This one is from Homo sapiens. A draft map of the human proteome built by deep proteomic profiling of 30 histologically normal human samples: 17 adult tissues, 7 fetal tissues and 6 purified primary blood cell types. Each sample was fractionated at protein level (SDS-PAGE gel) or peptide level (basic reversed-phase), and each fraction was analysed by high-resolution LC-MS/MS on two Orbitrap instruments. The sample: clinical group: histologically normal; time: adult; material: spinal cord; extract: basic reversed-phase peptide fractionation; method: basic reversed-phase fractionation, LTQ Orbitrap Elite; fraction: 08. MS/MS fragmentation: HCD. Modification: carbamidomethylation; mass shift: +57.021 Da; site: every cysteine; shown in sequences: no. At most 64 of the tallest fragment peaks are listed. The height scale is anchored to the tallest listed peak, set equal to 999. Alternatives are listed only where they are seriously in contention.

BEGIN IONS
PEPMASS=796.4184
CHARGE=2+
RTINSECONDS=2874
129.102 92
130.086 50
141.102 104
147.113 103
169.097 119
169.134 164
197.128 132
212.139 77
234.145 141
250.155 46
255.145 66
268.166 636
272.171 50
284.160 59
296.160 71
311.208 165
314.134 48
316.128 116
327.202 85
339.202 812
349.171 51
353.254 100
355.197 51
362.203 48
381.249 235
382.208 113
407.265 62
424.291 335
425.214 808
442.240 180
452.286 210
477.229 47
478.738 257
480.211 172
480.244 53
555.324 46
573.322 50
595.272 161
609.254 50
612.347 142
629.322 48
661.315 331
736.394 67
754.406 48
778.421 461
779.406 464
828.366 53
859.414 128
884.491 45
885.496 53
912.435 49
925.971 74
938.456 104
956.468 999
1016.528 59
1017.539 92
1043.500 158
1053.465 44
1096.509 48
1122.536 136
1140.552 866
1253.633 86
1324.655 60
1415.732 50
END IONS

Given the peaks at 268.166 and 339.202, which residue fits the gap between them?
The gap amounts to 71.036; the matching residue is alanine (A) at residue mass 71.037.

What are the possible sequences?
APVALPSPPTPSDGGTK [high]

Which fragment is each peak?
{"147.113": "y1", "362.203": "y4", "477.229": "y5", "661.315": "y7", "859.414": "y9", "956.468": "y10", "478.738": "y10++", "1043.500": "y11", "1140.552": "y12", "1253.633": "y13", "169.097": "b2", "268.166": "b3", "339.202": "b4", "452.286": "b5", "129.102": "y1-H2O", "130.086": "y1-NH3", "938.456": "y10-H2O", "1122.536": "y12-H2O", "250.155": "b3-H2O", "141.102": "a2", "311.208": "a4", "424.291": "a5", "169.134": "internal PV-CO", "197.128": "internal PV", "296.160": "internal PPT", "381.249": "internal PVAL", "480.244": "internal PSPPT", "595.272": "internal PPTPSD"}

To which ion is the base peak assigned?
m/z 956.468 is y10: the last 10 residues (PPTPSDGGTK), charge 1+.